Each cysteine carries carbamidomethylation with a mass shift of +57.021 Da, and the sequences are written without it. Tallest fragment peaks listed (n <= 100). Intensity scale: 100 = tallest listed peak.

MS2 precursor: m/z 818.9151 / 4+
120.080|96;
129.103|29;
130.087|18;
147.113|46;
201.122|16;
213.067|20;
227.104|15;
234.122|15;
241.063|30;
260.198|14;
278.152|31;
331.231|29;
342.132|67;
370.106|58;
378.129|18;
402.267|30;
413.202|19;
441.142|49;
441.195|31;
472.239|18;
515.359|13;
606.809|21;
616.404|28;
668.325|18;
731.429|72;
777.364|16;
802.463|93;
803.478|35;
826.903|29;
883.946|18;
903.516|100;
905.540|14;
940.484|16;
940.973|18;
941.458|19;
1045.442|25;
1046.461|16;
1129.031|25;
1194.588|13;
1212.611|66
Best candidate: KKEPVGEDESIPEDVLNFDDLTADTLAALK
Conf.: confident
Elemental formula: C143H230N34O53 | Intensity explained: 70% | Bonds covered: 15 of 29 | Protein: Serine--tRNA ligase, cytoplasmic (Sars1, Q6P799) | Location: 70-99 | Neutral mass: 3271.631 Da | Residues the ladder does not order: E3-I11, P12-D14, L16-N17, F18-D20
Fragment annotation: y9 903.52, imm. F 120.08, y8 802.46, y7 731.43, internal-PED 342.13, b11 1212.61, y1 147.11, internal-PEDV 441.20, y4 402.27, b2^2+ 129.10, b15^2+ 826.90, y3 331.23, y6 616.40, b20^2+ 1129.03, b11^2+ 606.81, y1-17 130.09, internal-FDD 378.13, internal-PEDVLN 668.33, internal-SI 201.12, b17^2+ 940.48, b14^2+ 777.36, internal-EP 227.10, y2 260.20, y5 515.36, b11-18 1194.59

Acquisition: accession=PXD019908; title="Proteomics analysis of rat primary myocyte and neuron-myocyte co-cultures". This sample is of Rattus norvegicus origin. Sample details: material: neonatal cardiomyocyte and sympathetic neuron co-culture cells; treatment: co-culture with sympathetic stellate neurons. Peptides were produced with trypsin as the protease. What were the spectra measured on? Q Exactive.